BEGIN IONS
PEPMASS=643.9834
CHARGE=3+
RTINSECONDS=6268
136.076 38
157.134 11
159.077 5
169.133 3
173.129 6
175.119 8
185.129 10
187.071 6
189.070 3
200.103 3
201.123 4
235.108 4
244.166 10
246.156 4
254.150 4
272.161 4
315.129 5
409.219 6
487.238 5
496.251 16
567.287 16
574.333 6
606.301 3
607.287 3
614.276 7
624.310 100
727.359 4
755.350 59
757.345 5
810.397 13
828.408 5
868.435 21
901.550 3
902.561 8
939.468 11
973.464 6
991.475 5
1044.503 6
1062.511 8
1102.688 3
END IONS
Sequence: ADAQDLLTYALMGASYAR [firm, 99%]
Modifications: none
Chemical formula: C84H132N22O28S
Calculated monoisotopic mass: 1928.9302 Da
Precursor error: -1.0 ppm
Intensity explained: 86%
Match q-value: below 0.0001
From protein: Phosphate acyltransferase (plsX, A1B363)
Protein's organism: Paracoccus denitrificans
Stretches of unproven order: A1-D2, A3-L6
Peaks accounted for: y6 at 624.310 | y7 at 755.350 | imm Y at 136.076 | y8 at 868.435 | y5 at 567.287 | y4 at 496.251 | b8-H2O at 810.397 | AL-CO internal at 157.134 | y9 at 939.468 | AL internal at 185.129 | y1 at 175.119 | b10 at 1062.511 | b6 at 614.276 | y3 at 409.219 | b2 at 187.071 | b10-H2O at 1044.503 | b9-H2O at 973.464 | b9 at 991.475 | b8 at 828.408 | a2 at 159.077 | DAQ internal at 315.129 | y2 at 246.156 | b7 at 727.359 | YA internal at 235.108 | y6-H2O at 606.301 | MG internal at 189.070 | y6-NH3 at 607.287 | AQ internal at 200.103

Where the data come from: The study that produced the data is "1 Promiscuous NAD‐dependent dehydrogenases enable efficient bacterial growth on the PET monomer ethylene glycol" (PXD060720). The sample analysed here came from Paracoccus denitrificans SD1. The protein sample was treated with trypsin for digestion. Acquisition details: instrument Orbitrap Exploris 480, fragmentation HCD.